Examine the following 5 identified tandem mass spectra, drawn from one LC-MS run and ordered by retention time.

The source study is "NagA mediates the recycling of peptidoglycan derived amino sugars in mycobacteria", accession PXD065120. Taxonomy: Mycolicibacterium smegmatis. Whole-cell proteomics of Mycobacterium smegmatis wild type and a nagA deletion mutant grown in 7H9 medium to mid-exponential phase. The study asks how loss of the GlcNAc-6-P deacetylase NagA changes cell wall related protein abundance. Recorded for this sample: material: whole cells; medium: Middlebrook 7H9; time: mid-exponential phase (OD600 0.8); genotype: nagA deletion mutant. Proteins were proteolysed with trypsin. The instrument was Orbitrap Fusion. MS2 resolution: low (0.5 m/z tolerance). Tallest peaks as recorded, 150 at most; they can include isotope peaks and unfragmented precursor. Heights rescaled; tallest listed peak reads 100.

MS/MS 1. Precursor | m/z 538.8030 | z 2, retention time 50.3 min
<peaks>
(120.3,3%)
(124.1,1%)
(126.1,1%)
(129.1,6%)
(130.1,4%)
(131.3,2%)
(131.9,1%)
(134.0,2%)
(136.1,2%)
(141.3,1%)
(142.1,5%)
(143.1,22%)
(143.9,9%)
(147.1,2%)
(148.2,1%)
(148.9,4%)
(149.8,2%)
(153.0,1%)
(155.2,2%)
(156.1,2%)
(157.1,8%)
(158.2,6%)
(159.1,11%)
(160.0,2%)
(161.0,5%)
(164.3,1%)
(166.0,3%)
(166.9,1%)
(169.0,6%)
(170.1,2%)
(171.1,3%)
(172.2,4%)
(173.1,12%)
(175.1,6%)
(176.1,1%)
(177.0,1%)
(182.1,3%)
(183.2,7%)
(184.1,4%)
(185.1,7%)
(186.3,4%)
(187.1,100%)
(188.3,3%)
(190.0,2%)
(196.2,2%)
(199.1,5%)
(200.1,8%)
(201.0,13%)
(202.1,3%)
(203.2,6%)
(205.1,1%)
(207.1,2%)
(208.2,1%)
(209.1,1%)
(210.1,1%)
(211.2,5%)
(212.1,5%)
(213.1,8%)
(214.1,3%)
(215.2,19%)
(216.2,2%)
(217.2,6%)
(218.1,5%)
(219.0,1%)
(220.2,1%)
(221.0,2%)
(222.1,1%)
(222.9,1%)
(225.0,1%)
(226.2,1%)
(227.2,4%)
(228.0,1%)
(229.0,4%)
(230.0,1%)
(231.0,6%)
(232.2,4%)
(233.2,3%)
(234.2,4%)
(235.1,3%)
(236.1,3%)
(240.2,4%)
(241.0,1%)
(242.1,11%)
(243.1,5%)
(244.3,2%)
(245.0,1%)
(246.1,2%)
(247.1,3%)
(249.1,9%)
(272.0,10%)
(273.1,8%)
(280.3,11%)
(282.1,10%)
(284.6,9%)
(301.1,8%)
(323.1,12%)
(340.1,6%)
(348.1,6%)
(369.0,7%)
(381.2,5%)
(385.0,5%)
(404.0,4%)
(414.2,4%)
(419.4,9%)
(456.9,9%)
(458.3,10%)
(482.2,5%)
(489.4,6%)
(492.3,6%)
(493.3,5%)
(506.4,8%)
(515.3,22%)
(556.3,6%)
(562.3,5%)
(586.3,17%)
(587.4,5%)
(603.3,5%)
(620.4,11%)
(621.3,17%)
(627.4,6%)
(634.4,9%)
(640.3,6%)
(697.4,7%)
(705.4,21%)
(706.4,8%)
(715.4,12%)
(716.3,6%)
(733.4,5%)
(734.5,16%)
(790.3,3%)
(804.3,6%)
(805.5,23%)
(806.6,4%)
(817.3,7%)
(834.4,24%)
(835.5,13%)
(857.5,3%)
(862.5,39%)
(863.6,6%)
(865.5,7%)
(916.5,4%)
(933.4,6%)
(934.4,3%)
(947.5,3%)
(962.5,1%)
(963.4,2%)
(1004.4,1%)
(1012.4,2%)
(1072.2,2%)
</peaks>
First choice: TLFEAPTVAK (confident, 99%)
Modified residues: none
Calculated mass: 1075.5914 Da
Protein match: Linear gramicidin synthetase subunit D (mps2, Q3L891)
Position in protein: 2083-2092
Peaks accounted for:
  187.1 a2
  862.5 y8
  515.3 y5
  215.2 b2
  586.3 y6
  201.0 y2-NH3
  715.4 y7
  200.1 y2-H2O
  697.4 y7-H2O
  863.6 y8+i
  129.1 y1-H2O
  716.3 y7+i
  218.1 y2
  587.4 y6+i
  562.3 b5
  147.1 y1

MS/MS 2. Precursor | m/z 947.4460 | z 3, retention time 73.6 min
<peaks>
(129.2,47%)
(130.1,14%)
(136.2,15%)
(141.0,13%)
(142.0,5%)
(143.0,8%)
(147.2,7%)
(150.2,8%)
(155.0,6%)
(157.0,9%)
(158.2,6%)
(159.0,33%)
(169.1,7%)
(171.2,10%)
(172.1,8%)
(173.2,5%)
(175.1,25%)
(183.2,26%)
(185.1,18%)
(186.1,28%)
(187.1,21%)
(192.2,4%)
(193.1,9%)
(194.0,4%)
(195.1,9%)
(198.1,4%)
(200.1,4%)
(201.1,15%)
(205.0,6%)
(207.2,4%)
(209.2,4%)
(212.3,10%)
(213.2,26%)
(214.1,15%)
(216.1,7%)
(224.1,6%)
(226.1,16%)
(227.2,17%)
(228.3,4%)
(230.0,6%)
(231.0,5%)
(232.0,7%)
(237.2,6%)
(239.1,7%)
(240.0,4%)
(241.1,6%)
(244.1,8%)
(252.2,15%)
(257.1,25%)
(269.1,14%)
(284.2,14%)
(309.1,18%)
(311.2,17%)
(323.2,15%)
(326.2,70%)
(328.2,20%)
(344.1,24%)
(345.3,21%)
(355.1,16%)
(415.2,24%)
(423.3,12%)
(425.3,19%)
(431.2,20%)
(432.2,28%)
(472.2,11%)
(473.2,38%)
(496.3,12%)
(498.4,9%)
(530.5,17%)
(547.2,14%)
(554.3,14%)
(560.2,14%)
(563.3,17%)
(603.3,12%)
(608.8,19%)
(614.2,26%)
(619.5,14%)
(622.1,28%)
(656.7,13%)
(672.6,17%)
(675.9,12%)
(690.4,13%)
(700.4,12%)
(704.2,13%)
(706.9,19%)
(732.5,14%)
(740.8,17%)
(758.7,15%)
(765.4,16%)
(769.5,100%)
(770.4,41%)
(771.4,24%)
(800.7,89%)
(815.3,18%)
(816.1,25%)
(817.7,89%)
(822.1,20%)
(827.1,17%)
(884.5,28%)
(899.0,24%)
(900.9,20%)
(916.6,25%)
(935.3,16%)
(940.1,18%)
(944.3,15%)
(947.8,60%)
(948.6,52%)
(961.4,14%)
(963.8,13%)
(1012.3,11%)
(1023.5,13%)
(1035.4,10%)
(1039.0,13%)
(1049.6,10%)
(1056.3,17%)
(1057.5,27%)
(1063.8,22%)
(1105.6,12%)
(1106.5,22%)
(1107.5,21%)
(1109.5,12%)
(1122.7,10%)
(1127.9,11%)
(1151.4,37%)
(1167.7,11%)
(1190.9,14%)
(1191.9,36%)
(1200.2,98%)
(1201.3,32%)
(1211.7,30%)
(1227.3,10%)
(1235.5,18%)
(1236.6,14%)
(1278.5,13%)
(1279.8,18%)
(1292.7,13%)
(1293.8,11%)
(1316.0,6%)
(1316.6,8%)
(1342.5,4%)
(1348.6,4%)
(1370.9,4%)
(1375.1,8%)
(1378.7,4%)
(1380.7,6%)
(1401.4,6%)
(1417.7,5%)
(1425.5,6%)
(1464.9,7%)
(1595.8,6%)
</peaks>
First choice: AGGVSAPPYDSFNLGDHVGDDPAAVAANR (confident, 99%)
Modified residues: none
Calculated mass: 2839.3161 Da
Protein match: Purine nucleoside phosphorylase (MSMEG_4221, A0R010)
Position in protein: 13-41
Peaks accounted for:
  769.5 y8
  129.2 b2
  770.4 y8+i
  1151.4 y22^2
  884.5 y9
  186.1 b3
  175.1 y1
  415.2 a6
  431.2 y4
  425.3 b6-H2O
  136.2 Y immonium
  1278.5 y25^2
  963.8 y19^2
  1292.7 y13
  1293.8 y13+i
  216.1 y4^2

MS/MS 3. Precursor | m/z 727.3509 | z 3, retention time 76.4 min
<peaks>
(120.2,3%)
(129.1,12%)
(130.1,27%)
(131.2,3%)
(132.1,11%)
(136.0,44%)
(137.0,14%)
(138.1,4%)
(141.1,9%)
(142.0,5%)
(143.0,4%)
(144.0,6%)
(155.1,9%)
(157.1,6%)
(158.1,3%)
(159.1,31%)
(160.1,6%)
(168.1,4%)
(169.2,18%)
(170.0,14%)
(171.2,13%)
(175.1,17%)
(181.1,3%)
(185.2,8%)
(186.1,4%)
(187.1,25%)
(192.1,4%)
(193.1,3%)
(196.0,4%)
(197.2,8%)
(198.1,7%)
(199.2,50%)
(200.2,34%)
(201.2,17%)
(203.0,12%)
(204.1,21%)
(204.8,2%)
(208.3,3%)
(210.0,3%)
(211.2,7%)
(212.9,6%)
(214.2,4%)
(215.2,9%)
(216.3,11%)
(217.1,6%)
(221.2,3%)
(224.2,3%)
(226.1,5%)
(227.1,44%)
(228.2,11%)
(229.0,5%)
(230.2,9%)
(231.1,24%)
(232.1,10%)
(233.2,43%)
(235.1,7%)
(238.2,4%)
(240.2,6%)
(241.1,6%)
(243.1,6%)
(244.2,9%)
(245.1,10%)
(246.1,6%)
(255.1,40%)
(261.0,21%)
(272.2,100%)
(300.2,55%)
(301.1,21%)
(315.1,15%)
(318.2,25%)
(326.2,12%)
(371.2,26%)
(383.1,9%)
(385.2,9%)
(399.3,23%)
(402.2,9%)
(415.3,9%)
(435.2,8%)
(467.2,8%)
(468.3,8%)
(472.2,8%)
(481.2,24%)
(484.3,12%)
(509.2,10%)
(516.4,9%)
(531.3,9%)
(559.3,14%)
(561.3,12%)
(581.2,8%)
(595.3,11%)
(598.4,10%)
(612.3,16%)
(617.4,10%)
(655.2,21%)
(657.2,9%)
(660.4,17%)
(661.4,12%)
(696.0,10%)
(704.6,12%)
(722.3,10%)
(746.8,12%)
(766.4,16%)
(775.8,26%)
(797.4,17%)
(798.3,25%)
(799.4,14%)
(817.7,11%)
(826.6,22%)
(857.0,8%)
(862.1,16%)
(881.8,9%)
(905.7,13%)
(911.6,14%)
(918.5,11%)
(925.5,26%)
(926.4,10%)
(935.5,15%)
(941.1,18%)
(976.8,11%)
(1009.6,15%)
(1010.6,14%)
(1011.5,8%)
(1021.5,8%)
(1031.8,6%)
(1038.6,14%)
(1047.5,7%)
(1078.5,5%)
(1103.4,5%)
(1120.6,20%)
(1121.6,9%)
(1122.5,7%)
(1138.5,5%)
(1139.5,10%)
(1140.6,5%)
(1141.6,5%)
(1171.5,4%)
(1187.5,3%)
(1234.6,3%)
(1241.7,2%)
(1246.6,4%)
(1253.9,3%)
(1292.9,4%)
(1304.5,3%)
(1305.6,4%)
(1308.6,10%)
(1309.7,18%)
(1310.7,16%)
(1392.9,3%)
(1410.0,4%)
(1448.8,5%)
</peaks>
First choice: WLAPYTGSAIGQHWMYNGK (confident, 99%)
Modified residues: none
Calculated mass: 2179.0309 Da
Protein match: ATP synthase subunit alpha (atpA, A0R202)
Position in protein: 247-265
Peaks accounted for:
  272.2 a2
  300.2 b2
  136.0 Y immonium
  159.1 W immonium
  130.1 y1-NH3
  371.2 b3
  775.8 y14^2 or b14-H2O^2
  187.1 y2-NH3
  318.2 y3
  798.3 y6
  481.2 y4
  204.1 y2
  1120.6 y9
  941.1 y17^2
  612.3 y5
  935.5 y7
  799.4 y6+i
  559.3 b11^2
  905.7 y16^2
  129.1 y1-H2O
  595.3 y5-NH3
  617.4 y10^2
  1121.6 y9+i
  857.0 y15^2
  1103.4 y9-NH3
  1448.8 y13
  1304.5 y11

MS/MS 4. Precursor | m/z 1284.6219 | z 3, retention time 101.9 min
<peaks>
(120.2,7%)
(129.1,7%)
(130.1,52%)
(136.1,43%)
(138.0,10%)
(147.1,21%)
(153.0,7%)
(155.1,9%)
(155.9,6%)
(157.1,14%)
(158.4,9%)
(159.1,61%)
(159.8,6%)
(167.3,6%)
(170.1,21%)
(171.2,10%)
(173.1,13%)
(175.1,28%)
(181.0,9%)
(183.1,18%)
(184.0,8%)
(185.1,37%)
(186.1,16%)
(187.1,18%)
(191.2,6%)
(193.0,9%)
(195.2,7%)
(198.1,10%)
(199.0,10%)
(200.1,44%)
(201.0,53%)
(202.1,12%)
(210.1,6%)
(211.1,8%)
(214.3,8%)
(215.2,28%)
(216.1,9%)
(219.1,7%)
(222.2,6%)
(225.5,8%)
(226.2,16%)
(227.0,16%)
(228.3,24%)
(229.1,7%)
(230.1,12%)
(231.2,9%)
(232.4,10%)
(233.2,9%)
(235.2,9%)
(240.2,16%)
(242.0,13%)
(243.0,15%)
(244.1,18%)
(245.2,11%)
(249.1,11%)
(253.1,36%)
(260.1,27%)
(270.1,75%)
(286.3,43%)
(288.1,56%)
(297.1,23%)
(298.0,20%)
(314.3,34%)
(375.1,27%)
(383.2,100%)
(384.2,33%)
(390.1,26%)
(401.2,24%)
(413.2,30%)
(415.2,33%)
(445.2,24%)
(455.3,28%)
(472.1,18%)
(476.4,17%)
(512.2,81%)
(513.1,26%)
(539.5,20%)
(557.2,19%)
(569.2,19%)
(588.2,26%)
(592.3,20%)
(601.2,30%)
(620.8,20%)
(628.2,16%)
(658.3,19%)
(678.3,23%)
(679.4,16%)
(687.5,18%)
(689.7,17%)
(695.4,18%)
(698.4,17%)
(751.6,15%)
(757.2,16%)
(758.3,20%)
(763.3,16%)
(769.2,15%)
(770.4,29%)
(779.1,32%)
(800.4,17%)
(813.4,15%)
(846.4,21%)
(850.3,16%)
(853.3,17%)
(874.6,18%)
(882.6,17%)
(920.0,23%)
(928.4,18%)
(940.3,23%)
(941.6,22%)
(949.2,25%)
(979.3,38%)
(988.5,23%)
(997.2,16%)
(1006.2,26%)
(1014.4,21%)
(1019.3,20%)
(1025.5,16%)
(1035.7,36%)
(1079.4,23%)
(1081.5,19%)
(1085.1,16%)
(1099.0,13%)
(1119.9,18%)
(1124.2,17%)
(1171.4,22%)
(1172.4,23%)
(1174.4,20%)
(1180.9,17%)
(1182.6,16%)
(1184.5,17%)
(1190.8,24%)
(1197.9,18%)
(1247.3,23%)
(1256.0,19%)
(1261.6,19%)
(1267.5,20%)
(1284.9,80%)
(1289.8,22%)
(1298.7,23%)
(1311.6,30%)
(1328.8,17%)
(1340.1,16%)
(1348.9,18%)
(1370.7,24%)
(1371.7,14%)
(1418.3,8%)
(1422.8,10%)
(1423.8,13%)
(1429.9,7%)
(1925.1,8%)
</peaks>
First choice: WTLAEPNGEQAYLDGHLPGAVYVSLDDELADHTVR (fairly confident, 90%)
Modified residues: none
Calculated mass: 3850.8438 Da
Protein match: Sulfurtransferase (MSMEG_3238, A0QXB3)
Position in protein: 32-66
Peaks accounted for:
  383.2 b3-H2O
  512.2 y4
  270.1 b2-H2O
  159.1 W immonium
  288.1 b2
  201.0 b3^2
  136.1 Y immonium
  979.3 y18^2
  1035.7 y19^2
  314.3 y5^2
  384.2 b3-H2O+i
  601.2 b5
  175.1 y1
  260.1 a2
  375.1 y3
  513.1 y4+i
  1370.7 y12
  401.2 b3
  472.1 b4
  698.4 y6 or b6
  997.2 b18^2
  1025.5 b19^2
  157.1 y1-H2O
  1371.7 y12+i

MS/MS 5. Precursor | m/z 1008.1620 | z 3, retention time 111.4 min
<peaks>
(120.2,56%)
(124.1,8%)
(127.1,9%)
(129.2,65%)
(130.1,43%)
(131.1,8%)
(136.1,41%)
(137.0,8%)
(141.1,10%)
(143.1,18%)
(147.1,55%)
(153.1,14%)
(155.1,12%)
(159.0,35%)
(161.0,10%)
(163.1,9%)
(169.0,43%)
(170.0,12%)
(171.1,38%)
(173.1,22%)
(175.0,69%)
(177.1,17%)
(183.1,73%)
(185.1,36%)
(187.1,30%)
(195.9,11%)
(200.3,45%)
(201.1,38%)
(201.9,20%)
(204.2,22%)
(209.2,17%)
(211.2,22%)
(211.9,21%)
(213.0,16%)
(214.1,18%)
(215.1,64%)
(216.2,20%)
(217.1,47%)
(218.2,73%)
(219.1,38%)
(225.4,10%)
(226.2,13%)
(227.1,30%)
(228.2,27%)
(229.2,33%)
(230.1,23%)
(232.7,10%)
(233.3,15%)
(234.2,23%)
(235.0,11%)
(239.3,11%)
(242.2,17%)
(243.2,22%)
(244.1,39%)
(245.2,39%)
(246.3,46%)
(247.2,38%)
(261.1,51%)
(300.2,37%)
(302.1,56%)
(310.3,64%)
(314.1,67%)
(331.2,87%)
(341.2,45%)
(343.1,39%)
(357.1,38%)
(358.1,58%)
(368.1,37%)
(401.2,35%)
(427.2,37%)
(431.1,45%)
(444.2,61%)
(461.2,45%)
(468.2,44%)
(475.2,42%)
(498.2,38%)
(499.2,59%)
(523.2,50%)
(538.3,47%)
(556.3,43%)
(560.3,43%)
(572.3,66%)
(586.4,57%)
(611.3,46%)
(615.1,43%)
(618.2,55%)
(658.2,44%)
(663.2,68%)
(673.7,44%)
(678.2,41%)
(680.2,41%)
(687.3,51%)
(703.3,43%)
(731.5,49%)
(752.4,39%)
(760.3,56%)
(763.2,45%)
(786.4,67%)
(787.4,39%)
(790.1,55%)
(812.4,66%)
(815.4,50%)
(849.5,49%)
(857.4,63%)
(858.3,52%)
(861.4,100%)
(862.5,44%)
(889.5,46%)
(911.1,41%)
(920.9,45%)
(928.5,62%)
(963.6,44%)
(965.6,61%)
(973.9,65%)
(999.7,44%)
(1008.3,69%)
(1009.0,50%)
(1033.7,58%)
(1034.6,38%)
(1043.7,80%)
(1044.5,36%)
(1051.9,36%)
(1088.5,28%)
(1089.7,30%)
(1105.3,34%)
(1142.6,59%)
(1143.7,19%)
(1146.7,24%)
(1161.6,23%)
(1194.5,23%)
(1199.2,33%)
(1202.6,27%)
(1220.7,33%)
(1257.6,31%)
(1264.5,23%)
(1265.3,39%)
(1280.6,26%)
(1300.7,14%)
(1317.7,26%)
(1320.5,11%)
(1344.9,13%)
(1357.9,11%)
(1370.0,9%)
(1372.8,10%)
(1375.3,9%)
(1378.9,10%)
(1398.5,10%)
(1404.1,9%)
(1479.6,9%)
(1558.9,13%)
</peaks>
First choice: TSMELGGNAPFIVFDDADVDAAVDGAILAK (confident, 99%)
Modified residues: none
Calculated mass: 3021.4641 Da
Protein match: Succinate semialdehyde dehydrogenase (MSMEI_5386, I7G7Z8)
Position in protein: 252-281
Peaks accounted for:
  861.4 b9
  331.2 y3
  218.2 y2
  786.4 y8
  572.3 y6
  857.4 y9
  928.5 y10
  444.2 y4
  1142.6 y12
  147.1 y1
  687.3 y7
  862.5 b9+i
  787.4 y8+i
  1257.6 y13
  1202.6 y24^2
  1317.7 b13
  1143.7 y12+i
  1300.7 b13-NH3